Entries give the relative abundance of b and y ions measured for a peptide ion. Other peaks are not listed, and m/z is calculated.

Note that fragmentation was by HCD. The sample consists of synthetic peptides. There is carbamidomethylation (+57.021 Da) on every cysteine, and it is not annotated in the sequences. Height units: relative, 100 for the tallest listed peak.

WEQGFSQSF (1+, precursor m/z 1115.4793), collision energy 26
BEGIN PEAKS
(166.086, 3) [y1]
(253.118, 2) [y2]
(316.129, 39) [b2]
(381.177, 12) [y3]
(444.188, 49) [b3]
(468.209, 19) [y4]
(501.209, 28) [b4]
(615.277, 16) [y5]
(648.278, 74) [b5]
(672.299, 31) [y6]
(735.310, 43) [b6]
(800.357, 100) [y7]
(863.368, 62) [b7]
(929.400, 10) [y8]
(950.400, 46) [b8]
END PEAKS

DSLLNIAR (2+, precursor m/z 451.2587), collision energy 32
BEGIN PEAKS
(175.119, 13) [y1]
(203.066, 15) [b2]
(246.156, 11) [y2]
(293.687, 1) [y5(2+)]
(316.150, 9) [b3]
(350.229, 1) [y6(2+)]
(359.240, 13) [y3]
(429.234, 1) [b4]
(473.283, 82) [y4]
(586.367, 100) [y5]
(656.361, 1) [b6]
(699.451, 28) [y6]
(786.483, 1) [y7]
END PEAKS

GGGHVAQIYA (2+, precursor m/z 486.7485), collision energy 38
BEGIN PEAKS
(240.122, 2) [b6(2+)]
(253.118, 46) [y2]
(304.151, 4) [b7(2+)]
(309.131, 31) [b4]
(408.199, 45) [b5]
(479.236, 45) [b6]
(607.295, 100) [b7]
(720.379, 28) [b8]
END PEAKS

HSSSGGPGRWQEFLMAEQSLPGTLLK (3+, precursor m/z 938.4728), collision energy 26
BEGIN PEAKS
(147.113, 25) [y1]
(225.098, 58) [b2]
(260.197, 13) [y2]
(373.281, 9) [y3]
(569.263, 5) [b11(2+)]
(628.403, 100) [y6]
(633.784, 22) [b12(2+)]
(644.352, 5) [y12(2+)]
(707.318, 35) [b13(2+)]
(741.487, 12) [y7]
(763.860, 67) [b14(2+)]
(828.519, 29) [y8]
(829.381, 53) [b15(2+)]
(864.899, 31) [b16(2+)]
(929.420, 37) [b17(2+)]
(956.578, 18) [y9]
(993.450, 22) [b18(2+)]
(1036.966, 23) [b19(2+)]
(1085.620, 21) [y10]
(1093.508, 32) [b20(2+)]
(1156.657, 30) [y11]
(1179.617, 5) [y21(2+)]
(1208.128, 5) [y22(2+)]
(1221.069, 5) [b23(2+)]
(1251.644, 12) [y23(2+)]
(1277.611, 9) [b24(2+)]
(1287.698, 25) [y12]
(1295.160, 35) [y24(2+)]
(1334.153, 7) [b25(2+)]
(1338.676, 27) [y25(2+)]
(1526.714, 10) [b14]
END PEAKS

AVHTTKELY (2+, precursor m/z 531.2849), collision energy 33
BEGIN PEAKS
(171.113, 8) [b2]
(182.081, 48) [y1]
(295.165, 23) [y2]
(308.172, 44) [b3]
(319.685, 3) [b6(2+)]
(384.206, 12) [b7(2+)]
(409.219, 14) [b4]
(424.208, 3) [y3]
(440.748, 21) [b8(2+)]
(446.232, 100) [y7(2+)]
(495.766, 7) [y8(2+)]
(510.267, 8) [b5]
(552.303, 11) [y4]
(638.362, 9) [b6]
(653.350, 12) [y5]
(754.398, 26) [y6]
(767.405, 21) [b7]
(880.489, 8) [b8]
(891.457, 16) [y7]
END PEAKS

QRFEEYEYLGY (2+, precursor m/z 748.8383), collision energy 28
BEGIN PEAKS
(182.081, 40) [y1]
(239.103, 58) [y2]
(285.167, 3) [b2]
(345.664, 1) [b5(2+)]
(352.187, 18) [y3]
(427.196, 5) [b6(2+)]
(432.235, 1) [b3]
(491.717, 31) [b7(2+)]
(515.250, 5) [y4]
(561.278, 7) [b4]
(573.249, 22) [b8(2+)]
(629.791, 2) [b9(2+)]
(644.293, 1) [y5]
(658.301, 2) [b10(2+)]
(690.321, 16) [b5]
(807.356, 1) [y6]
(853.384, 17) [b6]
(982.427, 100) [b7]
(1145.490, 90) [b8]
(1258.574, 31) [b9]
(1315.595, 14) [b10]
END PEAKS

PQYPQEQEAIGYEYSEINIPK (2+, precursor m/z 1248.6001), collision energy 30
BEGIN PEAKS
(147.113, 7) [y1]
(226.119, 100) [b2]
(244.166, 91) [y2]
(357.250, 8) [y3]
(389.182, 61) [b3]
(471.293, 18) [y4]
(486.235, 2) [b4]
(584.377, 10) [y5]
(614.293, 11) [b5]
(713.419, 3) [y6]
(743.336, 15) [b6]
(800.451, 7) [y7]
(871.394, 15) [b7]
(963.515, 10) [y8]
(1000.437, 13) [b8]
(1054.513, 31) [y18(2+)]
(1071.474, 24) [b9]
(1092.557, 12) [y9]
(1136.044, 21) [y19(2+)]
(1184.558, 27) [b10]
(1241.580, 8) [b11]
(1255.620, 9) [y10]
(1312.642, 52) [y11]
(1404.643, 3) [b12]
(1425.726, 12) [y12]
(1496.763, 11) [y13]
(1533.686, 3) [b13]
(1625.806, 6) [y14]
END PEAKS

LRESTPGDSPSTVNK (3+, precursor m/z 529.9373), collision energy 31
BEGIN PEAKS
(147.113, 5) [y1]
(261.156, 18) [y2]
(270.192, 2) [b2]
(294.161, 1) [b5(2+)]
(323.182, 47) [y6(2+)]
(342.687, 3) [b6(2+)]
(360.224, 7) [y3]
(366.698, 9) [y7(2+)]
(371.198, 3) [b7(2+)]
(399.235, 4) [b3]
(428.712, 4) [b8(2+)]
(461.272, 10) [y4]
(472.228, 8) [b9(2+)]
(486.267, 9) [b4]
(501.249, 33) [y10(2+)]
(520.754, 1) [b10(2+)]
(548.304, 28) [y5]
(587.315, 100) [b5]
(645.357, 77) [y6]
(732.389, 21) [y7]
(741.389, 16) [b7]
(847.416, 10) [y8]
(856.416, 42) [b8]
(904.437, 17) [y9]
(943.448, 18) [b9]
(1001.490, 5) [y10]
END PEAKS

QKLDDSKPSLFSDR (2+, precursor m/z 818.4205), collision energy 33
BEGIN PEAKS
(175.119, 31) [y1]
(257.161, 4) [b2]
(290.146, 2) [y2]
(370.245, 12) [b3]
(377.178, 7) [y3]
(485.272, 3) [b4]
(524.246, 10) [y4]
(576.288, 2) [y10(2+)]
(600.299, 4) [b5]
(633.802, 4) [y11(2+)]
(637.330, 3) [y5]
(687.331, 1) [b6]
(690.344, 12) [y12(2+)]
(724.362, 6) [y6]
(754.391, 9) [y13(2+)]
(815.426, 5) [b7]
(821.415, 100) [y7]
(949.510, 11) [y8]
(1036.542, 34) [y9]
(1151.569, 19) [y10]
(1259.663, 1) [b11]
(1266.596, 21) [y11]
(1379.680, 26) [y12]
(1461.722, 2) [b13]
END PEAKS

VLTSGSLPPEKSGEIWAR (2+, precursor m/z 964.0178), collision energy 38
BEGIN PEAKS
(175.119, 13) [y1]
(213.160, 18) [b2]
(246.156, 2) [y2]
(314.207, 2) [b3]
(432.235, 2) [y3]
(545.319, 12) [y4]
(586.807, 17) [y10(2+)]
(635.333, 47) [y11(2+)]
(731.383, 8) [y6]
(818.416, 16) [y7]
(946.510, 24) [y8]
(1075.553, 10) [y9]
(1172.606, 31) [y10]
(1269.659, 100) [y11]
(1382.743, 4) [y12]
END PEAKS

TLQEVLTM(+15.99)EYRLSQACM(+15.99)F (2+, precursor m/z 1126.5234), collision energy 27
BEGIN PEAKS
(215.139, 7) [b2]
(313.122, 75) [y2]
(343.198, 15) [b3]
(472.240, 45) [b4]
(473.152, 100) [y3]
(544.189, 36) [y4]
(571.309, 35) [b5]
(672.248, 27) [y5]
(684.393, 25) [b6]
(759.280, 14) [y6]
(1019.458, 13) [y16(2+)]
(1028.465, 50) [y8]
(1380.683, 13) [b11]
(1493.767, 12) [b12]
(1568.654, 15) [y12]
(1580.799, 15) [b13]
(1708.857, 27) [b14]
END PEAKS

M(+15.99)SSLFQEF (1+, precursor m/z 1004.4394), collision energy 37
BEGIN PEAKS
(166.086, 18) [y1]
(235.075, 100) [b2]
(322.107, 29) [b3]
(435.191, 5) [b4]
(570.256, 1) [y4]
(582.259, 2) [b5]
END PEAKS